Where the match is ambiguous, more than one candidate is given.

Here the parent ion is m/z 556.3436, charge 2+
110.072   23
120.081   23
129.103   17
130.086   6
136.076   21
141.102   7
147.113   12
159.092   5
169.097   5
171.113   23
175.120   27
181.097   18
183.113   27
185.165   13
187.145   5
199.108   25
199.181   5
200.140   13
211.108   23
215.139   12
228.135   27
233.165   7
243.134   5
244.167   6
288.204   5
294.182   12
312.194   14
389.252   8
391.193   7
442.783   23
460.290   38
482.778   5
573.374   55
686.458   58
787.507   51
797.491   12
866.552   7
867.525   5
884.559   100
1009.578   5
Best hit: LNPTLIATIR
Certainty: toss-up, 50%
Lower-ranked matches: LNPTLIATLR (toss-up, 50%)
The I/L forms fit the peaks equally well.
Peak assignments, assuming the first: 171.113 = int. PT-CO; 175.120 = y1; 181.097 = int. PT-H2O; 187.145 = int. TL-CO; 199.108 = int. PT; 200.140 = a2; 211.108 = b2-NH3; 215.139 = int. TL; 228.135 = b2; 288.204 = y2; 294.182 = int. PTL-H2O; 312.194 = int. PTL; 389.252 = y3; 442.783 = y8^2+; 460.290 = y4; 573.374 = y5; 686.458 = y6; 787.507 = y7; 866.552 = y8-H2O; 867.525 = y8-NH3; 884.559 = y8

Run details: Proteolytic enzyme: trypsin. Fragmentation was done with HCD.